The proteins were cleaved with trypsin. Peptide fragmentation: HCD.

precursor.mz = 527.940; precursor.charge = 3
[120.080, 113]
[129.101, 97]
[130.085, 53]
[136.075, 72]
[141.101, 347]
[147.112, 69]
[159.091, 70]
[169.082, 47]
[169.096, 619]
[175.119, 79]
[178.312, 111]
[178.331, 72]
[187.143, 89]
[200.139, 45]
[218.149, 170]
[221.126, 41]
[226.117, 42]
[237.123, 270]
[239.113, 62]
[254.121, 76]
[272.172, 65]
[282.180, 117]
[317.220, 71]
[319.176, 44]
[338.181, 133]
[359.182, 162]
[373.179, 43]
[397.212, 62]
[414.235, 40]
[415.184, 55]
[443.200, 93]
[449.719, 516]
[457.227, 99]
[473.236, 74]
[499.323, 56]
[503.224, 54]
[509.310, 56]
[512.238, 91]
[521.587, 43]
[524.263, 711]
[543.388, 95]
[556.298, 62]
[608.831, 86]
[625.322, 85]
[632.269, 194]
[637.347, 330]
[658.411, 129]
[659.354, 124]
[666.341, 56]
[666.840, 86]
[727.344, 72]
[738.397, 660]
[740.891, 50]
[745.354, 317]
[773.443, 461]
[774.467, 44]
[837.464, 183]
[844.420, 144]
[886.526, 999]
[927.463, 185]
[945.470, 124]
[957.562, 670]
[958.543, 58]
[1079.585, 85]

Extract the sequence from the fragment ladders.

The precursor ion at m/z 527.940 carries charge 3+, so its neutral mass is 1580.798 Da.

Beginning at water plus a proton (19.018), read the y ions from the C-terminus:
y1 175.119: +156.101 = R
y2 338.181: +163.062 = Y
y3 524.263: +186.082 = W
y4 637.347: +113.084 = L/I
y5 738.397: +101.050 = T
y6 837.464: +99.067 = V
y8 1079.585: +242.121 = a gap that may be E + L/I, or K + N, or N + Q (this step gives no order)
Subtracting the last y ion from MH+: 502.22 = an unread stretch

b series, N-terminal end first, starting from the mass of a proton (1.007):
b(n) 503.224: +502.217 = an unread stretch
b(n) 632.269: +129.045 = E
b(n) 745.354: +113.085 = L/I
b(n) 844.420: +99.066 = V
b(n) 945.470: +101.050 = T

From these steps alone: {502.217}ELVTLWYR. I and L are not distinguished.

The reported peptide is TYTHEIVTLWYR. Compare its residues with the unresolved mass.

The gap of 502.217 is TYTH, calculated 502.218.
The peptide's calculated mass is 1580.799 Da.

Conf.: very strong
Annotated peaks: 136.075 [imm(Y)], 159.091 [imm(W)], 175.119 [y1], 237.123 [a2], 239.113 [int TH], 254.121 [y3-NH3²⁺], 319.176 [y4²⁺], 338.181 [y2], 373.179 [b6²⁺], 473.236 [b8²⁺], 503.224 [b4], 524.263 [y3], 608.831 [y9²⁺], 632.269 [b5], 637.347 [y4], 659.354 [y10²⁺], 727.344 [b6-H2O], 738.397 [y5], 740.891 [y11²⁺], 745.354 [b6], 837.464 [y6], 844.420 [b7], 927.463 [b8-H2O], 945.470 [b8], 1079.585 [y8]